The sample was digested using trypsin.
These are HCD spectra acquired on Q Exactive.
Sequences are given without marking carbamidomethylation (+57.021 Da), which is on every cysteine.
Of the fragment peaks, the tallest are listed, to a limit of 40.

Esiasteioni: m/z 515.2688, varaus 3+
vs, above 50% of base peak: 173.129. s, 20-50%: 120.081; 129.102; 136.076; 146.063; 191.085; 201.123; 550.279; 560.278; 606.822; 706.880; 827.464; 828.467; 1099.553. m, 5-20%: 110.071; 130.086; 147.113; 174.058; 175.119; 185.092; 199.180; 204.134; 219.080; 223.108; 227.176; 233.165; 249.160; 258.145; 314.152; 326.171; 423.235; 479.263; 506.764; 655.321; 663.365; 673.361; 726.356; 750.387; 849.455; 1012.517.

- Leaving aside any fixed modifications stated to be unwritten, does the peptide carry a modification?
  No, there is none to report.

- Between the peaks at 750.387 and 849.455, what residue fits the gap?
  The gap amounts to 99.068; the matching residue is valine (V) at residue mass 99.068.

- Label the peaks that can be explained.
  120.08 is imm F, 129.10 is y1-H2O, 130.09 is y1-NH3, 136.08 is imm Y, 147.11 is y1, 173.13 is int SL-CO, 191.09 is a2, 199.18 is int LL-CO, 201.12 is int SL, 204.13 is y2, 219.08 is b2, 227.18 is int LL, 314.15 is b3-H2O, 506.76 is y8 2+, 550.28 is y9 2+, 606.82 is y10 2+, 663.37 is y11 2+, 706.88 is y12 2+, 750.39 is y6, 849.46 is y7, 1012.52 is y8, 1099.55 is y9

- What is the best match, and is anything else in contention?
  {"MSLLSYVNREFGK": "99%"}

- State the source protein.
  Uncharacterized protein (NEMVEDRAFT_v1g224212, A7T9L7), residues 135 to 147 (other genes whose proteins hold it: 1).